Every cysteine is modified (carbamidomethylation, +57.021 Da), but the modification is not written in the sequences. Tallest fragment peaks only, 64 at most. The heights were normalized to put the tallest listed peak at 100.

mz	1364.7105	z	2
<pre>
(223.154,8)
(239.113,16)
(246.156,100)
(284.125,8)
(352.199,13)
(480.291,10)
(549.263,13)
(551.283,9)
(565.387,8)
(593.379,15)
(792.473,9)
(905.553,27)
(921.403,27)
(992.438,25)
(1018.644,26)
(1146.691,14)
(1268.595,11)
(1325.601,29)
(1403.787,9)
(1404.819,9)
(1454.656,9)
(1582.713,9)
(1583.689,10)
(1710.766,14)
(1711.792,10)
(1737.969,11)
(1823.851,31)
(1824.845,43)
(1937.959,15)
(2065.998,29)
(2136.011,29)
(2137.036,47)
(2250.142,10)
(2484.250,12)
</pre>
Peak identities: 246.156: y2; 549.263: y5; 921.403: y8; 992.438: y9; 1268.595: y11; 1325.601: y12; 1454.656: y13; 1582.713: y14; 1710.766: y15; 1823.851: y16; 2136.011: y19; 480.291: b4; 593.379: b5; 792.473: b7; 905.553: b8; 1018.644: b9; 1146.691: b10; 1403.787: b12; 239.113: int. TH; 352.199: int. THI; 1824.845: y16 13C
Top candidate: LKTHIAQILQQEGYIAGWETSDAR
Reliability: high
Chemical formula: C121H190N34O38; Precursor error: +3.1 ppm; Share of listed intensity explained: 72%; From protein: Small ribosomal subunit protein uS8 (rpsH, A0A4Y4B6G3); Protein positions: 32-55; Precursor neutral mass: 2727.406 Da; Stretches of unproven order: L1-H4, A6-Q7, Y14-I15, G17-E19, T20-D22, A23-R24

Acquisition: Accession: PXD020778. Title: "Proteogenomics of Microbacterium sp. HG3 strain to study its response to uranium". The specimen is from Microbacterium sp. Sample conditions: strain: HG3. The enzyme used for digestion was trypsin. Source instrument: Q Exactive HF.